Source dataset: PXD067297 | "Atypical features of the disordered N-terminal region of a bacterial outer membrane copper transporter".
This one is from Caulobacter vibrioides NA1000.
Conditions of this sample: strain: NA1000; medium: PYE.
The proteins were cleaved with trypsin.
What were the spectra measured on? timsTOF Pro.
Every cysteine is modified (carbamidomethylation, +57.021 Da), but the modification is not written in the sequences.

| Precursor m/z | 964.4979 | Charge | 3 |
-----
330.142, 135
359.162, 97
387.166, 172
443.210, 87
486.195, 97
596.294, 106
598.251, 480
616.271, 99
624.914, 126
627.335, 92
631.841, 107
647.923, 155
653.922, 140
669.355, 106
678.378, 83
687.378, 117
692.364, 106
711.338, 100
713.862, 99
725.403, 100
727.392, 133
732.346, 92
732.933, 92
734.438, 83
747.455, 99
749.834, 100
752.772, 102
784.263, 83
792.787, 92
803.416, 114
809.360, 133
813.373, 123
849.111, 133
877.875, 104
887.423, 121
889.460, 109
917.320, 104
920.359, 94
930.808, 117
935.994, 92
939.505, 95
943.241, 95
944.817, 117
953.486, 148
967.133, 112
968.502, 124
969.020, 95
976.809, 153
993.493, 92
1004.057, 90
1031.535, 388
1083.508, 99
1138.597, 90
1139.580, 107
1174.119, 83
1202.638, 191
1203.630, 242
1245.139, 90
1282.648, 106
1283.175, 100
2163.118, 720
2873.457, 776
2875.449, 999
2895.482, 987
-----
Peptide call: NNTGTGALTGAGVGAVLGYLTNTNKGEQGR
Estimated confidence: 90%
Modifications: none
Elemental formula: C120H199N39O44
Theoretical neutral mass: 2890.4533 Da
Share of listed intensity explained: 26%
Protein: Outer membrane protein (CCNA_00201, A0A0H3C5D4)
Organism: Caulobacter vibrioides
Neutral mass: 2890.472 Da
Fragment matches: 330.142 -> b3+, 387.166 -> b4+, 598.251 -> b7-H2O+, 616.271 -> b7+, 711.338 -> b8-H2O+, 813.373 -> b9-NH3+, 887.423 -> b10+, 889.460 -> y8+, 1031.535 -> y21++, 1138.597 -> y23++, 1174.119 -> y24++, 1202.638 -> y25++, 2163.118 -> y22+